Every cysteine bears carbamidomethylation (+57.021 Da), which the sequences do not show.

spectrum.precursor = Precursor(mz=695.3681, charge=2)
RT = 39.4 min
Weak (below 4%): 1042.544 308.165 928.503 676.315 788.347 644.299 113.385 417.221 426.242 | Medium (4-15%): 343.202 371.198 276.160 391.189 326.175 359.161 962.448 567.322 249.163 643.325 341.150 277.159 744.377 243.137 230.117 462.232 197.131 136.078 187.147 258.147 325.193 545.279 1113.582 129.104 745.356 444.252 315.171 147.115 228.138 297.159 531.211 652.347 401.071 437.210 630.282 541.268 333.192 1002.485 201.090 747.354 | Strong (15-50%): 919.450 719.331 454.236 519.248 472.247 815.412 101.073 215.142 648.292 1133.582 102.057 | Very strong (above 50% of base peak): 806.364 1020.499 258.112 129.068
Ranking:
  YLANIATPENQR (confidence 90%)
Modifications: none | Formula: C60H96N18O20 | Precursor error: +12.1 ppm | Explained intensity: 12% | Bond coverage: 6 of 11 | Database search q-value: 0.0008 | Observed mass: 1388.722 Da
Annotation: imm(Q) at 101.073, imm(E) at 102.057, imm(Y) at 136.078, a2 at 249.163, b2 at 277.159, y5 at 643.325, y6 at 744.377, y7 at 815.412, y8 at 928.503, y9 at 1042.544, y10 at 1113.582
Probably co-isolated: GAEITISAEGADEK, charge 2, m/z 695.85; its peaks: b2 at 129.068, y1 at 147.115, b3 at 258.112, y2 at 276.160, b4 at 371.198, y3 at 391.189, b5 at 472.247, y5 at 519.248, y6 at 648.292, y7 at 719.331, y8 at 806.364, y9 at 919.450, y10 at 1020.499, y11 at 1133.582

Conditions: Experimental condition: material: bacterial cells; medium: meat simulation medium; time: exponential growth phase. The peptides result from digestion with trypsin. Acquisition: HCD on Q Exactive HF-X.